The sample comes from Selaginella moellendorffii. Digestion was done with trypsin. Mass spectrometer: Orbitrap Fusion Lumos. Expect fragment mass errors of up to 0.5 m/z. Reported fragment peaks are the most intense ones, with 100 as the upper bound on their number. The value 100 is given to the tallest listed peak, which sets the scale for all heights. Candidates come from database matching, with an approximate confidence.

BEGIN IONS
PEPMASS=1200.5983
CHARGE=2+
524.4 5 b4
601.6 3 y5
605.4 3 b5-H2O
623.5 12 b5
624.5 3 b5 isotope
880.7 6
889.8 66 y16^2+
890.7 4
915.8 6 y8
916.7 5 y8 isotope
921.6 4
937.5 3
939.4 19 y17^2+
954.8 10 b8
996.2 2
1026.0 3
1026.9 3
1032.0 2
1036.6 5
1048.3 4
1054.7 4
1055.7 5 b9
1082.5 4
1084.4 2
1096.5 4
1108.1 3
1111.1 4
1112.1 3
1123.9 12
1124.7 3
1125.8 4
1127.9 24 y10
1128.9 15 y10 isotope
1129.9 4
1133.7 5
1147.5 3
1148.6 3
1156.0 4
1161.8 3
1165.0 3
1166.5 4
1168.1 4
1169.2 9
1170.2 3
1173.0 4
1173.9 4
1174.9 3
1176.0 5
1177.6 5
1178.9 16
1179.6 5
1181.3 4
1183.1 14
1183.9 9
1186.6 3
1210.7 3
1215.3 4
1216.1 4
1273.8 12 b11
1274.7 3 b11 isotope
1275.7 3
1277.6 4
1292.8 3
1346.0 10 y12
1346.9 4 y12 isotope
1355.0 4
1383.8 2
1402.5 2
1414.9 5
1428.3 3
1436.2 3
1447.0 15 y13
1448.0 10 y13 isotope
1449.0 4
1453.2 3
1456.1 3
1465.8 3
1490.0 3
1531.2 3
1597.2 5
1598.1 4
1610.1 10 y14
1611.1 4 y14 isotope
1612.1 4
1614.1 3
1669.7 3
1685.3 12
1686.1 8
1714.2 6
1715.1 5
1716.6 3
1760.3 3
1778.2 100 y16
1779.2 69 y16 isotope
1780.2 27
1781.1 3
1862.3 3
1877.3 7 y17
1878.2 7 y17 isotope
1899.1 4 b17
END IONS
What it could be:
1. YGW[Trp->Kynurenin]IVPAYTM[Oxidation]APDAQDVTLLR (confidence 0.35)